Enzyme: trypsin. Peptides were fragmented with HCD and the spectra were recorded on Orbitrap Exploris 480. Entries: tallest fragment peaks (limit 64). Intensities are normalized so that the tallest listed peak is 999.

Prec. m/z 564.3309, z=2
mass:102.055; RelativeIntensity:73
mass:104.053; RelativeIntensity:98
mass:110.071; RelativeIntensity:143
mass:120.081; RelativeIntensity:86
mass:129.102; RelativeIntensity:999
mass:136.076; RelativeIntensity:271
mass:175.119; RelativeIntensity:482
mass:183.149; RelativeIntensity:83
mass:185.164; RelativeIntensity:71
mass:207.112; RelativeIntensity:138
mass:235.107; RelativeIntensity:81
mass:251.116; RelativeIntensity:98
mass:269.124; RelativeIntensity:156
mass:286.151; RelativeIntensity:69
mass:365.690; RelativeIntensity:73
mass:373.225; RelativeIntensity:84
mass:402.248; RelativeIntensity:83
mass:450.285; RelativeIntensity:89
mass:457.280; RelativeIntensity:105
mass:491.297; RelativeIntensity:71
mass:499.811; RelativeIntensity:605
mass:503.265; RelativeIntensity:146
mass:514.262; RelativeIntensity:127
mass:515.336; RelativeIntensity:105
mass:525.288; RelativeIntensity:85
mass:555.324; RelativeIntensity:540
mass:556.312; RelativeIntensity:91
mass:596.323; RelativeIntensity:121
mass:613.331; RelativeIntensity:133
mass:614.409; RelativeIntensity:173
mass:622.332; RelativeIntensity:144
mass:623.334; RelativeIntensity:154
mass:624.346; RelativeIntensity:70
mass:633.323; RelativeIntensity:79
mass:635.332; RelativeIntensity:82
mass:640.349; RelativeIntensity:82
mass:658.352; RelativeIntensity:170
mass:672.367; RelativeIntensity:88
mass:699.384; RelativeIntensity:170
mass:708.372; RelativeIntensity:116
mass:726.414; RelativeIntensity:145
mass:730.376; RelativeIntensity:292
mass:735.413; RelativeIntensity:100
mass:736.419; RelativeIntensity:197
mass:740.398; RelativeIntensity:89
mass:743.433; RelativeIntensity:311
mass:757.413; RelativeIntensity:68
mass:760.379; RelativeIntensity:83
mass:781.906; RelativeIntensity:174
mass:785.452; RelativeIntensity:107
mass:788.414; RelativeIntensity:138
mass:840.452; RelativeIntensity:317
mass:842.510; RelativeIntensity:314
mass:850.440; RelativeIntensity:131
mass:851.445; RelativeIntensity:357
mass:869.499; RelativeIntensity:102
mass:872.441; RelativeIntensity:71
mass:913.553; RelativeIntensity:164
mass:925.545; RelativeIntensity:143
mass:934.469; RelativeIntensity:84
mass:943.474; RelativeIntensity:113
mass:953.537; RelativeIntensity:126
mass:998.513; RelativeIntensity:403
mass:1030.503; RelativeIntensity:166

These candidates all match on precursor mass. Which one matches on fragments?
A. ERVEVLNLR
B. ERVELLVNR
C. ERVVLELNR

Option A. The b and y ions that match come to 13 for A, 8 for B and 8 for C.

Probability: 0.99
What each peak is: a1 (102.055), y1 (175.119), b2-NH3 (269.124), b2 (286.151), y3 (402.248), y8-NH3 2+ (491.297), y8 2+ (499.811), b4 (514.262), y4 (515.336), precursor-H2O 2+ (555.324), b5 (613.331), y5 (614.409), b6 (726.414), y6 (743.433), b7 (840.452), y7 (842.510), a8 (925.545), b8 (953.537)
Another precursor seems to contribute: KFDIGDFKR, charge 2, m/z 563.31; its peaks: y3 (450.285), y5 (622.332), y6 (735.413), y7 (850.440)